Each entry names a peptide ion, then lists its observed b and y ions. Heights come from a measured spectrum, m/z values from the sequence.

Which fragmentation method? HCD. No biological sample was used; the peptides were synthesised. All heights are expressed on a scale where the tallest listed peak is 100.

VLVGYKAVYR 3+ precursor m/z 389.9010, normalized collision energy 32
175.1190 19 y1
213.1598 22 b2
318.6950 14 y5²⁺
338.1823 18 y2
400.2267 20 y6²⁺
428.7374 45 y7²⁺
437.2507 22 y3
478.2716 31 y8²⁺
508.2878 100 y4
534.8137 9 y9²⁺
636.3828 61 y5
799.4461 20 y6
856.4676 77 y7

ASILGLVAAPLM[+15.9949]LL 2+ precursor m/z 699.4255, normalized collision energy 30
132.1019 6 y1
159.0764 2 b2
245.1860 36 y2
272.1605 15 b3
385.2445 8 b4
392.2214 19 y3
442.2660 15 b5
505.3054 2 y4
555.3501 17 b6
602.3582 100 y5
654.4185 11 b7
673.3953 34 y6
725.4556 13 b8
744.4324 7 y7
796.4927 25 b9
843.5009 10 y8
1006.6295 5 b11
1013.6064 3 y10
1153.6649 11 b12

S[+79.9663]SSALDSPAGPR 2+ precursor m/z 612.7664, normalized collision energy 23
175.1190 2 y1
255.0377 11 b2
272.1717 4 y2
329.1932 8 y3
342.0697 13 b3
400.2303 3 y4
406.7167 1 y8²⁺
413.1068 23 b4
442.2352 1 y9²⁺
485.7513 9 y10²⁺
497.2831 29 y5
526.1909 14 b5
584.3151 42 y6
641.2178 5 b6
699.3420 100 y7
728.2498 3 b7
812.4261 62 y8
883.4632 33 y9
896.3397 2 b9
970.4952 8 y10

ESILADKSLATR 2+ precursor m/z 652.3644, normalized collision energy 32
175.1190 16 y1
217.0819 24 b2
276.1666 4 y2
330.1660 26 b3
338.2110 2 y6²⁺
347.2037 7 y3
395.7245 5 y7²⁺
431.2431 13 y8²⁺
443.2500 5 b4
460.2878 8 y4
487.7851 34 y9²⁺
544.3271 14 y10²⁺
547.3198 32 y5
587.8431 11 y11²⁺
675.4148 49 y6
790.4418 54 y7
844.4411 6 b8
861.4789 100 y8
957.5251 2 b9
974.5629 54 y9
1087.6470 5 y10

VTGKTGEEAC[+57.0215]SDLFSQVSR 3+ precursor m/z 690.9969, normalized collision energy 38
175.1190 27 y1
201.1234 27 b2
258.1448 2 b3
262.1510 21 y2
361.2194 14 y3
386.2398 2 b4
401.7007 2 b8²⁺
437.2193 3 b9²⁺
487.2875 2 b5
489.2780 21 y4
576.3100 83 y5
723.3784 100 y6
802.3941 12 b8
836.4625 42 y7
873.4312 18 b9
951.4894 27 y8
1038.5215 36 y9
1198.5521 11 y10
1235.5209 9 b12

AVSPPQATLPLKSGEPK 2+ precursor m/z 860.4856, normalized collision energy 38
147.1128 16 y1
171.1128 21 b2
244.1656 100 y2
258.1448 10 b3
355.1976 10 b4
430.2296 9 y4
517.2617 26 y5
645.3566 17 y6
674.3852 3 b14²⁺
683.3904 28 y13²⁺
731.9169 68 y14²⁺
758.4407 3 y7
775.4329 2 y15²⁺
855.4935 87 y8
968.5775 15 y9
1069.6252 21 y10
1140.6624 30 y11
1268.7208 9 y12
1347.7631 6 b14
1365.7737 32 y13
1462.8264 4 y14

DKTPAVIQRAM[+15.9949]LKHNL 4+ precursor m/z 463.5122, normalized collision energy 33
132.1019 76 y1
173.0921 11 b3²⁺
221.6185 2 b4²⁺
244.1292 49 b2
246.1448 15 y2
257.1370 2 b5²⁺
345.1768 46 b3
376.2098 3 y9³⁺
383.2037 39 y3
386.2127 3 y6²⁺
413.9045 22 y10³⁺
421.7313 2 y7²⁺
442.2296 15 b4
499.7818 11 y8²⁺
502.9573 56 y13³⁺
511.2987 10 y4
513.2667 57 b5
535.9680 4 b14³⁺
536.6398 11 y14³⁺
540.8116 7 b10²⁺
563.8111 81 y9²⁺
612.3351 37 b6
614.3293 6 b11²⁺
620.3531 100 y10²⁺
669.8874 40 y11²⁺
705.4059 22 y12²⁺
753.9323 4 y13²⁺

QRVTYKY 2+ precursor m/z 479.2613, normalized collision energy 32
182.0812 41 y1
243.1452 3 b4²⁺
285.1670 11 b2
310.1761 18 y2
384.2354 8 b3
388.7243 4 b6²⁺
473.2395 2 y3
485.2831 40 b4
648.3464 100 b5
776.4413 40 b6

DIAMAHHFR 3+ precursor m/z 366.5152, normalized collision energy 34
175.1190 63 y1
229.1183 15 b2
230.1268 18 y3²⁺
298.6562 91 y4²⁺
300.1554 2 b3
322.1874 48 y2
334.1748 51 y5²⁺
399.6950 36 y6²⁺
435.2136 38 y7²⁺
459.2463 100 y3
596.3052 37 y4
667.3423 51 y5
798.3828 5 y6

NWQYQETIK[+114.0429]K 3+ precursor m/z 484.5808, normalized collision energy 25
147.1128 30 y1
251.6710 6 y3²⁺
301.1295 44 b2
302.1949 15 y4²⁺
389.2507 80 y2
429.1881 56 b3
430.7455 7 y6²⁺
502.3347 73 y3
512.2771 31 y7²⁺
576.3064 22 y8²⁺
592.2514 44 b4
603.3824 100 y4
669.3461 73 y9²⁺
720.3100 17 b5
732.4250 79 y5
849.3526 10 b6
860.4836 9 y6
1023.5469 12 y7

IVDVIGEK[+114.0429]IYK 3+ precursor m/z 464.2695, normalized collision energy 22
147.1128 13 y1
213.1598 36 b2
310.1761 22 y2
328.1867 21 b3
333.2027 3 y4²⁺
397.7240 2 y5²⁺
423.2602 12 y3
426.2347 17 y6²⁺
427.2551 24 b4
482.7767 39 y7²⁺
484.7742 2 b8²⁺
532.3110 11 y8²⁺
540.3392 5 b5
589.8244 100 y9²⁺
597.3607 2 b6
639.3586 64 y10²⁺
665.3981 14 y4
726.4033 2 b7
794.4407 10 y5
851.4622 65 y6
964.5462 24 y7
968.5411 4 b8